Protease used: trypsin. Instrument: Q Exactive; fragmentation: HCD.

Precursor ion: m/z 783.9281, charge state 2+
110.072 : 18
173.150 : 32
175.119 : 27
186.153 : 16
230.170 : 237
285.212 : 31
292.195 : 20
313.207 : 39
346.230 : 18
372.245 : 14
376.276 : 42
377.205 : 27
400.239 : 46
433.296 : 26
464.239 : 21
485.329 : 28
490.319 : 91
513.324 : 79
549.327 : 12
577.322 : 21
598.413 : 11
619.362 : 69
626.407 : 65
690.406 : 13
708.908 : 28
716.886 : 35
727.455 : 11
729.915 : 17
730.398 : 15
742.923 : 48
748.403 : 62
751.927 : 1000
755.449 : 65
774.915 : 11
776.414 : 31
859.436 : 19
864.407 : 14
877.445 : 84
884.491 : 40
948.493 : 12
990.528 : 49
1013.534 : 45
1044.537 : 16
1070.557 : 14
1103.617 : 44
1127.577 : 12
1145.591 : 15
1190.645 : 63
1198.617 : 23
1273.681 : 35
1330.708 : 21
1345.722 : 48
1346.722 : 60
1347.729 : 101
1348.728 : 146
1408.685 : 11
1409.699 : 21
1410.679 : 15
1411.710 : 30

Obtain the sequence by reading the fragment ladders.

Neutral mass 1565.842 Da (precursor m/z 783.9281, 2+).

y series from the C-terminal end, starting value H2O + H+ (19.018):
y1 376.276: +357.258 = K(+229.16)
y2 433.296: +57.020 = G
y3 490.319: +57.023 = G
y4 619.362: +129.043 = E
y5 748.403: +129.041 = E
y6 877.445: +129.042 = E
y7 990.528: +113.083 = L/I
y8 1103.617: +113.089 = L/I
y9 1190.645: +87.028 = S
From: last y ion; to: whole peptide (MH+); difference: 376.20 = M(+15.99) with the terminal +229.16

The b series goes from the N-terminus, and its starting value is a proton (1.007):
b1 377.205: +376.198 = M(+15.99) with the terminal +229.16
b2 464.239: +87.034 = S
b3 577.322: +113.083 = L/I
b4 690.406: +113.084 = L/I
b6 948.493: +258.087 = perhaps E + E

Matched to [TMT6plex]-M[Oxidation]SLIEEEGGK[TMT6plex], 1565.838 Da calc. Caveat: nothing in these steps tells L from I.

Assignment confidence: 0.99
Peak assignments: 376.276 = y1; 433.296 = y2; 490.319 = y3; 619.362 = y4; 748.403 = y5; 877.445 = y6; 990.528 = y7; 1103.617 = y8; 1190.645 = y9; 377.205 = b1; 464.239 = b2; 577.322 = b3; 690.406 = b4; 948.493 = b6; 730.398 = y5-H2O; 859.436 = y6-H2O; 400.239 = b2-CH4SO; 513.324 = b3-CH4SO; 626.407 = b4-CH4SO; 755.449 = b5-CH4SO; 884.491 = b6-CH4SO; 1013.534 = b7-CH4SO; 1070.557 = b8-CH4SO; 1127.577 = b9-CH4SO; 549.327 = a3; 751.927 = parent-CH4SO^2; 774.915 = parent-H2O^2; 230.170 = cleaved tag